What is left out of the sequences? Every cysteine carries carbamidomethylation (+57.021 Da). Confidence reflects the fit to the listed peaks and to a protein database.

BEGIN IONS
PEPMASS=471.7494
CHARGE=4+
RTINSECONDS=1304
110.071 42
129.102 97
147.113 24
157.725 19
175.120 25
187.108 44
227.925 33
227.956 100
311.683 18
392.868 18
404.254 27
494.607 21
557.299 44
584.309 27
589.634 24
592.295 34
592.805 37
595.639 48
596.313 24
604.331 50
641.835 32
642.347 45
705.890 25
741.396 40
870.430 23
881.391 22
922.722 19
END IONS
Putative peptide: VDSTAKVAEIEHAEKEK
Confidence: 99%
Also possible: none in contention
PTMs: none | Precursor error: +2.6 ppm | Bond coverage: 11 of 16 | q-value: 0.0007 | Precursor neutral mass: 1882.968 Da
Fragment annotation:
* 147.113 = y(1)
* 404.254 = y(3)
* 604.331 = y(5)
* 741.396 = y(6)
* 870.430 = y(7)
* 592.295 = y(10) 2+
* 641.835 = y(11) 2+
* 705.890 = y(12) 2+
* 494.607 = y(13) 3+
* 557.299 = y(15) 3+
* 595.639 = y(16) 3+
* 129.102 = y(1)-H2O
* 584.309 = b(6)-H2O
* 187.108 = a(2)
* 110.071 = imm(H)

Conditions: The study's record names Mus musculus and Heterocephalus glaber. The sample: extract: in-gel tryptic digest. Digestion protease: trypsin. Instrument and fragmentation method: Orbitrap Exploris 480, HCD.